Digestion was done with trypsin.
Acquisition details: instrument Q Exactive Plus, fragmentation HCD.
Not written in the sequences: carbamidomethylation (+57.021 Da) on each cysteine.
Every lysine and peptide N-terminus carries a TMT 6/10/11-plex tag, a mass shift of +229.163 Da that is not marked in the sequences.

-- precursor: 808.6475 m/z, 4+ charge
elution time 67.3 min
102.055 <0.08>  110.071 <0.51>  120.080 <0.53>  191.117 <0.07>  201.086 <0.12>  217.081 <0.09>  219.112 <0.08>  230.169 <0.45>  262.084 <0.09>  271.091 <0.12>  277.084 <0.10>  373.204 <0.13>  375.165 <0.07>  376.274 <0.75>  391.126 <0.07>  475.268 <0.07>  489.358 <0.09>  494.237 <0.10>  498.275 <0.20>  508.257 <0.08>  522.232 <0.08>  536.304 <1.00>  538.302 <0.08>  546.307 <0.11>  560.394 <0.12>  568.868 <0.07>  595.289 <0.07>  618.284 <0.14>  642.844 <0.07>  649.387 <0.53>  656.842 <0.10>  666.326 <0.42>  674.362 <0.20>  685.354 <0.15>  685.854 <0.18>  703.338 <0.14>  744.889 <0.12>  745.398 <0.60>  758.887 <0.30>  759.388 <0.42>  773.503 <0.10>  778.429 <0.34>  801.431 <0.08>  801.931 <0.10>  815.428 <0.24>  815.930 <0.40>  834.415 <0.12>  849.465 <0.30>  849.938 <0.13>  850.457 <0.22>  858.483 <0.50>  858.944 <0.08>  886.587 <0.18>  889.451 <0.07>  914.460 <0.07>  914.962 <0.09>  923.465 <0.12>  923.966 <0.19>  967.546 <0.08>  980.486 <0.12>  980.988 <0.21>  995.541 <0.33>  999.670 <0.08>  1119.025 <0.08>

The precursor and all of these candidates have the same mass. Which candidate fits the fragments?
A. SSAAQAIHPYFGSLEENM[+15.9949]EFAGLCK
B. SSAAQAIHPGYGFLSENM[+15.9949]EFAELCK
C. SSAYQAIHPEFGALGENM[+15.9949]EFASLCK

B = SSAAQAIHPGYGFLSENM[+15.9949]EFAELCK. Matching the b and y ions to the spectrum gives 11 for A, 20 for B and 5 for C.

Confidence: 0.99
Assigned peaks: 376.274 (y1); 536.304 (y2); 649.387 (y3); 778.429 (y4); 849.465 (y5); 1119.025 (y17^2); 475.268 (b3); 546.307 (b4); 674.362 (b5); 745.398 (b6); 858.483 (b7); 995.541 (b8); 498.275 (b8^2); 656.842 (b11^2); 685.354 (b12^2); 758.887 (b13^2); 815.428 (b14^2); 858.944 (b15^2); 923.465 (b16^2); 980.486 (b17^2); 849.938 (b15-H2O^2); 914.460 (b16-H2O^2); 967.546 (a8); 191.117 (internal-FA-CO); 201.086 (internal-AE); 217.081 (internal-SE); 219.112 (internal-FA); 262.084 (internal-NM[+15.9949]); 277.084 (internal-M[+15.9949]E); 375.165 (internal-PGYG); 391.126 (internal-ENM[+15.9949]); 522.232 (internal-PGYGF); 102.055 (immonium E); 110.071 (immonium H); 120.080 (immonium F); 230.169 (tag ion); 685.854 (b12^2+i); 759.388 (b13^2+i); 815.930 (b14^2+i); 914.962 (b16-H2O^2+i); 923.966 (b16^2+i); 980.988 (b17^2+i)